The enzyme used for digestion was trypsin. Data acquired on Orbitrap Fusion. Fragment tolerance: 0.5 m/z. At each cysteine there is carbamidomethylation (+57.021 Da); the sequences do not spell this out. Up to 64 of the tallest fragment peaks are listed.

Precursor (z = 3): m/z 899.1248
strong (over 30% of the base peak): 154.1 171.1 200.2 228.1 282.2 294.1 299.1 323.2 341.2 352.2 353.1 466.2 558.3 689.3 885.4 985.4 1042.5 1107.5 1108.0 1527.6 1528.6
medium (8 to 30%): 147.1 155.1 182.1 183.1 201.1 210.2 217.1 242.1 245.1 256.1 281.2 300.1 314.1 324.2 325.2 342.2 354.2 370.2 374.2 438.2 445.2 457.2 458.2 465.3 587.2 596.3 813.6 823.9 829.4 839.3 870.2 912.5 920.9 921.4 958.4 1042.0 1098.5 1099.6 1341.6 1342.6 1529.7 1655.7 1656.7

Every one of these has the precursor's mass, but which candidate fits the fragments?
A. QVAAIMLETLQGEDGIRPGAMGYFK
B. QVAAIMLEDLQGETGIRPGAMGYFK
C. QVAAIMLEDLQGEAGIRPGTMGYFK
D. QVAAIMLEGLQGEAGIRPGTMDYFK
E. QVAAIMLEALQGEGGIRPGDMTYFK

E: QVAAIMLEALQGEGGIRPGDMTYFK. b and y ions matched: 13 for A, 12 for B, 12 for C, 12 for D and 17 for E.

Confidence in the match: 0.99
Explained peaks: {"a2": 200.2, "b4-NH3": 353.1, "b3-NH3": 282.2, "b5-NH3": 466.2, "b4-H2O": 352.2, "y20(2+)": 1107.5, "b3": 299.1, "b2": 228.1, "y2": 294.1, "y5": 689.3, "y14": 1527.6, "y18(2+)": 985.4, "y16(2+)": 885.4, "y4": 558.3, "b4": 370.2, "y3": 457.2, "b3-H2O": 281.2, "y19(2+)": 1042.0, "b4-NH3 M+1": 354.2, "b5-H2O": 465.3, "b8-NH3": 839.3, "b2-H2O": 210.2, "y15": 1655.7, "y8": 958.4, "y1": 147.1, "y12": 1341.6, "y17(2+)": 920.9, "b5(2+)": 242.1, "y15 M+1": 1656.7, "b6-H2O": 596.3}